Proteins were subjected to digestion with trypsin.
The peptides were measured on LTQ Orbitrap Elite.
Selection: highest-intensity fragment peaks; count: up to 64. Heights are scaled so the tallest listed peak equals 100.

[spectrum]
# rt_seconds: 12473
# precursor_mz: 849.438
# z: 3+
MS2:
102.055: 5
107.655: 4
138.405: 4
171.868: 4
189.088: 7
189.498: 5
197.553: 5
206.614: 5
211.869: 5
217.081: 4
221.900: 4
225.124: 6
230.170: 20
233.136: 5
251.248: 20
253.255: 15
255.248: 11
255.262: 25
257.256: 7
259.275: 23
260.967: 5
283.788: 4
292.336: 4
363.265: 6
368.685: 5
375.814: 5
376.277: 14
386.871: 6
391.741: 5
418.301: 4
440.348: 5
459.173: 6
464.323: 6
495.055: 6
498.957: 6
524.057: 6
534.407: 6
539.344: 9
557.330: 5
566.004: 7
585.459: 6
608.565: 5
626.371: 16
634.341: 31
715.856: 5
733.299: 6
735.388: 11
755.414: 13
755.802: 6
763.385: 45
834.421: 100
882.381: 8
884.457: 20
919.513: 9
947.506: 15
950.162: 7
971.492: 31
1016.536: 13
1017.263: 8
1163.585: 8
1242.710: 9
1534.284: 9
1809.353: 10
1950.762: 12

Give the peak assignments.
376.277 y1, 539.344 y2, 626.371 y3, 755.414 y4, 884.457 y5, 971.492 y6, 634.341 b4, 763.385 b5, 834.421 b6, 947.506 b7, 1163.585 b9, 1016.536 b8-H2O, 735.388 a5, 919.513 a7, 189.088 int. SE-CO, 217.081 int. SE, 102.055 imm E, 230.170 tag ion

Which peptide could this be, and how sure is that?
{"(tmt)-AAFDEAISELDALSEESYK(tmt)": 0.99}

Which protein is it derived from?
14-3-3 protein epsilon (MGAL_10B038779, A0A8B6GKK5), residues 351 to 369.

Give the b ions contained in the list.
b4, b5, b6, b7 and b9.

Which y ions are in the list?
y1, y2, y3, y4, y5 and y6.